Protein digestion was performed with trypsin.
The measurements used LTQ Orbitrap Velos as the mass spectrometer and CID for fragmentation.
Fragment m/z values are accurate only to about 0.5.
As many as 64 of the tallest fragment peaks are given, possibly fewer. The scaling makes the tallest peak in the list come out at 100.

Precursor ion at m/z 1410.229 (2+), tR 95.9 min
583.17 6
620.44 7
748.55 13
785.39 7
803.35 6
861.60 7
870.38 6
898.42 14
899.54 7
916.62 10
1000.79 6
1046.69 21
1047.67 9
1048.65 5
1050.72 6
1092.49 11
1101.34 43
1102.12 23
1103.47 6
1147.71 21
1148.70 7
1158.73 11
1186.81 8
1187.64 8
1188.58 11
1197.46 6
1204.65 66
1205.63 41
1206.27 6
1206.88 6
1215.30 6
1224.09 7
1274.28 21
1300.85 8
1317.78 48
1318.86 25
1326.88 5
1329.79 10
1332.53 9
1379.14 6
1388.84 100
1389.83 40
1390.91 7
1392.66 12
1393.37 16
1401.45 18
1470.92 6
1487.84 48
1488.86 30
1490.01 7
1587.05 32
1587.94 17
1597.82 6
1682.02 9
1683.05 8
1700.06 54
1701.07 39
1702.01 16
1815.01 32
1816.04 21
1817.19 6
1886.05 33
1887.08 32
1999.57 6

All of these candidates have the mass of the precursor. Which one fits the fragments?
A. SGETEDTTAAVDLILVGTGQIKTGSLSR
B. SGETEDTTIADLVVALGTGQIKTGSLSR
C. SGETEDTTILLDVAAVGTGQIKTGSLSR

B fits best. Looking at matched b and y ions, we get 10 for A, 18 for B and 12 for C.

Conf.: 99%
Identified fragments:
620.44	y6+
748.55	y7+
803.35	b8-H2O+
861.60	y8+
916.62	b9-H2O+
1046.69	y10+
1047.67	y10+ M+1
1050.72	y21++
1092.49	a11+
1101.34	y22++
1103.47	b11-NH3+
1147.71	y11+
1148.70	y11+ M+1
1158.73	y23++
1186.81	y12-H2O+
1187.64	y12-NH3+
1204.65	y12+
1205.63	y12+ M+1
1300.85	y13-NH3+
1317.78	y13+
1318.86	y13+ M+1
1332.53	b13+
1388.84	y14+
1389.83	y14+ M+1
1401.45	precursor-H2O++
1470.92	y15-NH3+
1487.84	y15+
1488.86	y15+ M+1
1587.05	y16+
1587.94	y16+ M+1
1597.82	b16-H2O+
1682.02	y17-H2O+
1683.05	y17-H2O+ M+1
1700.06	y17+
1701.07	y17+ M+1
1815.01	y18+
1816.04	y18+ M+1
1886.05	y19+
1887.08	y19+ M+1